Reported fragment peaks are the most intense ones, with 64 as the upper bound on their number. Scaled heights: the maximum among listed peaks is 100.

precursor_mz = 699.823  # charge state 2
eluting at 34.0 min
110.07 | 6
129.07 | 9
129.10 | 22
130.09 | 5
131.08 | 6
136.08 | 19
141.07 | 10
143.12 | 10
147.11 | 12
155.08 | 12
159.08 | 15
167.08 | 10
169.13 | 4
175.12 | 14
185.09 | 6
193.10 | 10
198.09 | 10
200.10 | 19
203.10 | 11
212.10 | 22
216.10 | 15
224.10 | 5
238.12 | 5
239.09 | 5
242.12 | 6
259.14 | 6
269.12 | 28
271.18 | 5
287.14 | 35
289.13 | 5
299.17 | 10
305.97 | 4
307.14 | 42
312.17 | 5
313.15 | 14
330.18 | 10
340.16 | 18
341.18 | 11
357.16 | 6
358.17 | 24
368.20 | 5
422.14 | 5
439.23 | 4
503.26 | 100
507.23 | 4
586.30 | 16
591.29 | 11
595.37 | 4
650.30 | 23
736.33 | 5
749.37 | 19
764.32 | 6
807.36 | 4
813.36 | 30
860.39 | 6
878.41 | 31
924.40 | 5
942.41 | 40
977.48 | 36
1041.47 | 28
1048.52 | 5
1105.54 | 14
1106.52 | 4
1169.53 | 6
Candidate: ASAGAVEYM[+15.9949]PVC[+57.0215]K (99%)
Molecular formula: C59H95N15O20S2; Calculated mass: 1397.6319 Da; Bond coverage: 10 of 12; Source protein: tRNA/rRNA methyltransferase, TrmH family, group3 (CD630_00550, Q18CE0); Position in protein: 143-155; Organism: Clostridioides difficile; Stretches of unproven order: A1-S2, P10-V11
Identified fragments:
110.07 | 6 [n/a]
129.07 | 9 [internal AG]
129.10 | 22 [y(1)-H2O]
130.09 | 5 [y(1)-NH3]
131.08 | 6 [a(2)]
136.08 | 19 [imm(Y)]
141.07 | 10 [b(2)-H2O]
143.12 | 10 [n/a]
147.11 | 12 [y(1)]
155.08 | 12 [n/a]
159.08 | 15 [b(2)]
167.08 | 10 [n/a]
169.13 | 4 [n/a]
175.12 | 14 [n/a]
185.09 | 6 [n/a]
193.10 | 10 [n/a]
198.09 | 10 [internal SAG-H2O]
200.10 | 19 [internal AGA]
203.10 | 11 [n/a]
212.10 | 22 [b(3)-H2O]
216.10 | 15 [internal SAG]
224.10 | 5 [n/a]
238.12 | 5 [n/a]
239.09 | 5 [n/a]
242.12 | 6 [n/a]
259.14 | 6 [a(4)]
269.12 | 28 [b(4)-H2O]
271.18 | 5 [n/a]
287.14 | 35 [b(4)]
289.13 | 5 [y(2)-H2O]
299.17 | 10 [internal AGAV]
305.97 | 4 [n/a]
307.14 | 42 [y(2)]
312.17 | 5 [n/a]
313.15 | 14 [n/a]
330.18 | 10 [a(5)]
340.16 | 18 [b(5)-H2O]
341.18 | 11 [n/a]
357.16 | 6 [internal PVC[+57.0215]]
358.17 | 24 [b(5)]
368.20 | 5 [n/a]
422.14 | 5 [n/a]
439.23 | 4 [b(6)-H2O]
503.26 | 100 [y(4)]
507.23 | 4 [internal YM[+15.9949]PV]
586.30 | 16 [y(5)-CH4SO]
591.29 | 11 [n/a]
595.37 | 4 [n/a]
650.30 | 23 [y(5)]
736.33 | 5 [n/a]
749.37 | 19 [y(6)-CH4SO]
764.32 | 6 [n/a]
807.36 | 4 [n/a]
813.36 | 30 [y(6)]
860.39 | 6 [n/a]
878.41 | 31 [y(7)-CH4SO]
924.40 | 5 [y(7)-H2O]
942.41 | 40 [y(7)]
977.48 | 36 [y(8)-CH4SO]
1041.47 | 28 [y(8)]
1048.52 | 5 [n/a]
1105.54 | 14 [y(10)-CH4SO]
1106.52 | 4 [n/a]
1169.53 | 6 [y(10)]

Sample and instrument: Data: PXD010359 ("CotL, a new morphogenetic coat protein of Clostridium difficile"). The biological source of the sample is Clostridioides difficile 630. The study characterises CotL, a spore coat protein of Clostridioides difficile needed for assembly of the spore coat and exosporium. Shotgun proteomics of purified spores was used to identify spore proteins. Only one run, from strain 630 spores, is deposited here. Peptides were produced with trypsin as the protease. Instrument and fragmentation method: Q Exactive HF, HCD.